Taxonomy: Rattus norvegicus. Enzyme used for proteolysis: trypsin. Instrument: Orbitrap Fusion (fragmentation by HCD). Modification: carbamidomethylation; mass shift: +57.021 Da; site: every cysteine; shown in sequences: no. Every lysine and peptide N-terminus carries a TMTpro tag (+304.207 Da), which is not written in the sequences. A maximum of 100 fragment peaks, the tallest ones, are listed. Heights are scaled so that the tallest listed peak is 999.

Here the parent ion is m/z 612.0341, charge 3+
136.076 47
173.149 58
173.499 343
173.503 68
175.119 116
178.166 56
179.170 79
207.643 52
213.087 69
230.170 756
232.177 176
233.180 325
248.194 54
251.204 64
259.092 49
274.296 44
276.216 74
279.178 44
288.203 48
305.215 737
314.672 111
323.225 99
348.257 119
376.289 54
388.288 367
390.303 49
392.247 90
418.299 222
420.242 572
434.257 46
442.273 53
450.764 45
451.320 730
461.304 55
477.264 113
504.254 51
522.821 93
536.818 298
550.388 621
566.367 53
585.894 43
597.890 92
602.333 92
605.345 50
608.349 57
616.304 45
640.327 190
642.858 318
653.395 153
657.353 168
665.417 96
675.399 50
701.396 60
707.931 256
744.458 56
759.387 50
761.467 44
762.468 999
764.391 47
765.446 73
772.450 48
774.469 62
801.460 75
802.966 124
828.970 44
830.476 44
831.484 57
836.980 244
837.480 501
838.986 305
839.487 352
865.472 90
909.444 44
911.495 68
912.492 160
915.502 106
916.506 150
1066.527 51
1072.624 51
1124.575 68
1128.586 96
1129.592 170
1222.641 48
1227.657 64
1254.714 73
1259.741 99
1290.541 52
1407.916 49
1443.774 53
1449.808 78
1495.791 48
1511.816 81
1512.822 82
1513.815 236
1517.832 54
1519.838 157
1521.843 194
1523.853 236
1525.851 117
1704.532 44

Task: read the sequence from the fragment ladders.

The neutral mass is 1833.080 Da for the 3+ precursor at m/z 612.0341.

y ladder (C-terminus first), start = water + proton (19.018):
y1 451.320: +432.302 = K(+304.21)
y2 550.388: +99.068 = V
y3 665.417: +115.029 = D
y4 762.468: +97.051 = P
Delta mass, final y ion to intact peptide (MH+): 1071.62 = a gap, left open

b series (read from the N-terminus; start 1.007, a proton):
b1 420.242: +419.235 = D with the terminal +304.21
b2 477.264: +57.022 = G
b3 640.327: +163.063 = Y
b4 1072.624: +432.297 = K(+304.21)

Spectrum assigned to DGYKPDVK (calc. 1833.082 Da).

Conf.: 99%
Peak annotations: 136.076 [Imm-Y], 305.215 [whole tag], 392.247 [a1], 420.242 [b1], 451.320 [y1], 477.264 [b2], 536.818 [b4^2+], 550.388 [y2], 597.890 [y5^2+], 640.327 [b3], 642.858 [b6^2+], 653.395 [int GYK], 665.417 [y3], 707.931 [y7^2+], 744.458 [y4-H2O], 762.468 [y4], 1072.624 [b4]